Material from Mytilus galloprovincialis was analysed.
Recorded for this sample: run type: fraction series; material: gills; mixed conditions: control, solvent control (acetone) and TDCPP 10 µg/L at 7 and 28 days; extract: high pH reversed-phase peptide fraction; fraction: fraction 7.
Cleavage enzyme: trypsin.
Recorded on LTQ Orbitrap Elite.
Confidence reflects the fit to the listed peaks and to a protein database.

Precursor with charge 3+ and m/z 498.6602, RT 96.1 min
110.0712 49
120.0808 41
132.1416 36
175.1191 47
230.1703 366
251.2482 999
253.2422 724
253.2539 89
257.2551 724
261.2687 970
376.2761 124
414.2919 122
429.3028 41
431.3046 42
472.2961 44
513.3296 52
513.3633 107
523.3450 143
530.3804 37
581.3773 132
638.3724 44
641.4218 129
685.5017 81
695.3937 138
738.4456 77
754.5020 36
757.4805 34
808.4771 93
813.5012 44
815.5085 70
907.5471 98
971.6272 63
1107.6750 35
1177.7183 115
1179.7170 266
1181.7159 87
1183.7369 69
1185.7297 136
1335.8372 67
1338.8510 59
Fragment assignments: cleaved tag 230.1703, y2 523.3450, y4 695.3937, y1 376.2761, y6 907.5471, y5 808.4771, b5 971.6272, y3 638.3724, Imm-F 120.0808
Top candidate: [TMT6plex]-K[TMT6plex]VIGDFK[TMT6plex] (confidence 90%)
Modifications: a TMT 6/10/11-plex tag on the N-terminus, a TMT 6/10/11-plex tag on K1 and a TMT 6/10/11-plex tag on K7 | Precursor mass error: +0.1 ppm | Matched intensity: 17% | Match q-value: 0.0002 | Protein's organism: Mytilus galloprovincialis | Residues whose order the peaks leave open: none
Probable co-eluting peptide: [TMT6plex]-LAVQIPQHK[TMT6plex], 3+, precursor 497.99. Ions: b2 414.2919, b3 513.3633, b4 641.4218, y4 738.4456, b5 754.5020